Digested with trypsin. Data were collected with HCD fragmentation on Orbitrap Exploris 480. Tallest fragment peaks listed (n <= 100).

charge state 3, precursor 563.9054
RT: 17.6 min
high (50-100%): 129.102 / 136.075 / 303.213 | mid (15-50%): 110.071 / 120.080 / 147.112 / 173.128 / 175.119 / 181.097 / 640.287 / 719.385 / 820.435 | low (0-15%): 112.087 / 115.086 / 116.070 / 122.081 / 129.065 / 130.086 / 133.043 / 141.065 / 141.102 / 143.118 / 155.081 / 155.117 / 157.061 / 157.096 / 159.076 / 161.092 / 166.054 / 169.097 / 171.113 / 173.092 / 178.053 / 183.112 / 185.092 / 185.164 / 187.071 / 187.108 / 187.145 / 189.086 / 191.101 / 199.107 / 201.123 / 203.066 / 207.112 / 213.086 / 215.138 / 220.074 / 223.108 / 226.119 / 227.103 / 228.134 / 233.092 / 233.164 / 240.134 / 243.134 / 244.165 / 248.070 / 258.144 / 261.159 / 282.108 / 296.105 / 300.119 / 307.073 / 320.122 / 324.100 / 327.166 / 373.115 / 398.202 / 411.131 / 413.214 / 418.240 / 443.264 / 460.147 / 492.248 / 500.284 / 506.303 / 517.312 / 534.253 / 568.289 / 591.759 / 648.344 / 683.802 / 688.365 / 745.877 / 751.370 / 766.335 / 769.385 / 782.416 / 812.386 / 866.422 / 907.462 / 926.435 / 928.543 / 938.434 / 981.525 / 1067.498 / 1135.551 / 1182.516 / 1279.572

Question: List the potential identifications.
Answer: {"YC[+57.0215]SPDC[+57.0215]STAMVDKR": "99%"}

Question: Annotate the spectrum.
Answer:
y1 175.119
y2 303.213
y3 418.240
y4 517.312
y5 648.344
y6 719.385
y7 820.435
y8 907.462
y9 1067.498
y9^2 534.253
y10 1182.516
y10^2 591.759
y11 1279.572
y11^2 640.287
y12^2 683.802
b2 324.100
b3 411.131
y4-NH3 500.284
a2 296.105
int. SPD-H2O 282.108
int. SPD 300.119
int. PDC[+57.0215] 373.115
int. C[+57.0215]SPD 460.147
immonium R-NH3 112.087
immonium C(cam) 133.043
immonium Y 136.075